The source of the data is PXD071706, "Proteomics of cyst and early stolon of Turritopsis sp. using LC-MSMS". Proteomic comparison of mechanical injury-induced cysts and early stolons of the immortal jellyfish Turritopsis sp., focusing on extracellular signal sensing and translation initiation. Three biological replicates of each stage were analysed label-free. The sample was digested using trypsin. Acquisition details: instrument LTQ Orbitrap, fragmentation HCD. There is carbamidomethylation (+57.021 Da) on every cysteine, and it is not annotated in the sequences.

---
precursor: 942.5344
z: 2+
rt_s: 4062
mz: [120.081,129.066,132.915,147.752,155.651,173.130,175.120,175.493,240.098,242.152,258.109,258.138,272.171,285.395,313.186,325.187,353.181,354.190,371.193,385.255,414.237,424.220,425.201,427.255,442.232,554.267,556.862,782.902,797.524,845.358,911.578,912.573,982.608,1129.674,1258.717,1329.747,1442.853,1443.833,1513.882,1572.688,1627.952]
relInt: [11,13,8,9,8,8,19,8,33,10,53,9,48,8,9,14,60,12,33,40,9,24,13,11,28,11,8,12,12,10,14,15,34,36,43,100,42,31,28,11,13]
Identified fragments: 911.578 y8 | 982.608 y9 | 1129.674 y10 | 1258.717 y11 | 1329.747 y12 | 1442.853 y13 | 1513.882 y14 | 258.109 b2 | 371.193 b3 | 442.232 b4 | 325.187 y3-H2O | 240.098 b2-H2O | 353.181 b3-H2O | 424.220 b4-H2O | 425.201 b4-NH3 | 414.237 a4 | 242.152 int(QL) | 313.186 int(QLA) | 120.081 Imm-F
Proposed peptide: EQLAIAEFARSLLVIPN, 99%
Chemical formula: C86H142N22O25 | Monoisotopic mass: 1883.0516 Da | Mass error: +1.4 ppm | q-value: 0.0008 | Neutral mass: 1883.054 Da | Termini: one end was not made by the enzyme | Order not fixed by the main ion series: E1-Q2, R10-N17